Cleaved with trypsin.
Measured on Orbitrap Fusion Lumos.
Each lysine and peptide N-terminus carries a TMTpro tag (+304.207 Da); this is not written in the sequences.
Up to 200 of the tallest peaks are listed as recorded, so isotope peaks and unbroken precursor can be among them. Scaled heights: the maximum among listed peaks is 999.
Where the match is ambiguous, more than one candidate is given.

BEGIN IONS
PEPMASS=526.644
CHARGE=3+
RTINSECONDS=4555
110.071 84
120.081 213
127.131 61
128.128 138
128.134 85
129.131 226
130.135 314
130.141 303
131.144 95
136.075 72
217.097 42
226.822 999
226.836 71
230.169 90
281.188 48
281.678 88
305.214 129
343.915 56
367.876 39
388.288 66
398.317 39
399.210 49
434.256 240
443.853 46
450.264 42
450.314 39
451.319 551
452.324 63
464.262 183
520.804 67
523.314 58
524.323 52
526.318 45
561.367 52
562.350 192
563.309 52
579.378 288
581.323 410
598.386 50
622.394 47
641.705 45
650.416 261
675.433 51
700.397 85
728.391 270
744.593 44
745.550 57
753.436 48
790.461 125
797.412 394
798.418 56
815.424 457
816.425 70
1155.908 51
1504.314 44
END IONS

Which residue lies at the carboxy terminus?
Lysine (K).

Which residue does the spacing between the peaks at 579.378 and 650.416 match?
The spacing comes out at 71.038. That corresponds to alanine (A), residue mass 71.037.

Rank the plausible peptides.
EFFSIAQK - confident, 99%

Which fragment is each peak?
mz,ion
451.32,y1
579.38,y2
650.42,y3
434.26,b1
581.32,b2
728.39,b3
815.42,b4
561.37,y2-H2O
562.35,y2-NH3
281.68,y2-NH3++
563.31,b2-H2O
797.41,b4-H2O
700.40,a3
120.08,imm(F)
305.21,tag ion
127.13,tag reporter
128.13,tag reporter
128.13,tag reporter
129.13,tag reporter
130.14,tag reporter
130.14,tag reporter
131.14,tag reporter
452.32,y1 isotope
798.42,b4-H2O isotope
816.43,b4 isotope

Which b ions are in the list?
b1, b2, b3 and b4.

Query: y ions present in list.
y1, y2 and y3.

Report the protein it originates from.
Uncharacterized protein (Bd2168, Q6ML52), residues 177 to 184.

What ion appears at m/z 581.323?
Peak at m/z 581.323, assigned b2: the first 2 residues (EF), charge 1+.